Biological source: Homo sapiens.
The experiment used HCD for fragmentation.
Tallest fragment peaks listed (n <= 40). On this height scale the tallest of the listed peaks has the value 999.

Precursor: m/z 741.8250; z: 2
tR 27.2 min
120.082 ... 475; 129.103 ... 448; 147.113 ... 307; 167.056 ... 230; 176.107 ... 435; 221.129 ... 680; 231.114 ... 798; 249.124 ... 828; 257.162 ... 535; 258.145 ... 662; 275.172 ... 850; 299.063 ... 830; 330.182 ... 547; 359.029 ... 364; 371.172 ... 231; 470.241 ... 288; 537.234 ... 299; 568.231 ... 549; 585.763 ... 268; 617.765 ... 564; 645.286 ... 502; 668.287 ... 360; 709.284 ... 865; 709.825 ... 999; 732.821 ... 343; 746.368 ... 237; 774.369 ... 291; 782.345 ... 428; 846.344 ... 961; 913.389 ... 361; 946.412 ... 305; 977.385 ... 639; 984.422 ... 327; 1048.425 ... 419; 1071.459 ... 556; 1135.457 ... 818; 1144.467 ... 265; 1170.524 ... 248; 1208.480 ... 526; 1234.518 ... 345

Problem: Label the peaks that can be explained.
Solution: immonium F 120.082 | y_1-H2O 129.103 | y_1 147.113 | a_2 221.129 | b_2-H2O 231.114 | b_2 249.124 | y_2-H2O 257.162 | y_2-NH3 258.145 | y_2 275.172 | b_3-H2O 330.182 | y_4 537.234 | y_10++ 568.231 | y_11-CH4SO++ 585.763 | y_11++ 617.765 | y_6-CH4SO 645.286 | y_12++ 668.287 | y_6 709.284 | precursor-CH4SO++ 709.825 | precursor-H2O++ 732.821 | a_7 746.368 | b_7 774.369 | y_7-CH4SO 782.345 | y_7 846.344 | y_8-CH4SO 913.389 | b_9 946.412 | y_8 977.385 | y_9-CH4SO 984.422 | y_9 1048.425 | y_10-CH4SO 1071.459 | y_10 1135.457 | y_11-CH4SO 1170.524 | b_11 1208.480 | y_11 1234.518

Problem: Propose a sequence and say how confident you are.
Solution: FTVSAMHGDM[+15.9949]DQK - very strong

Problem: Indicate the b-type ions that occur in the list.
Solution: b2, b7, b9 and b11.

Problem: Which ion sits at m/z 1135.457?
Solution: m/z 1135.457 represents y_10, namely the last 10 residues (SAMHGDMDQK), charge 1+.